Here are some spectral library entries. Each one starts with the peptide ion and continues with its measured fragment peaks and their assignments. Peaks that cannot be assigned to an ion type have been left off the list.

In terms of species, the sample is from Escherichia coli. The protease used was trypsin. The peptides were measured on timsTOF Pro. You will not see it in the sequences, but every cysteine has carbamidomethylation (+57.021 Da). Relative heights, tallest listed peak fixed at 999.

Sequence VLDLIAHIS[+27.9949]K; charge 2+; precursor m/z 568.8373
213.161 13 b2+
322.186 21 int(IAH)
328.186 85 b3+
441.276 34 b4+
512.284 107 y4+
554.365 11 b5+
583.318 231 y5+
625.389 29 b6+
678.382 12 y6-H2O+
696.405 222 y6+
809.484 224 y7+
875.523 34 b8+
906.512 11 y8-H2O+
907.498 33 y8-NH3+
924.516 999 y8+
990.554 55 b9+
1037.595 273 y9+
1136.672 803 precursor+
Match confidence: high

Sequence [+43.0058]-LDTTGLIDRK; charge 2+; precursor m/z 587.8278
351.219 13 y6++
418.244 30 y3+
452.268 136 y8++
531.321 37 y4+
579.320 13 precursor-NH3++
701.429 224 y6+
802.477 169 y7+
903.525 73 y8+
1018.546 194 y9+
1174.645 999 precursor+
Match confidence: high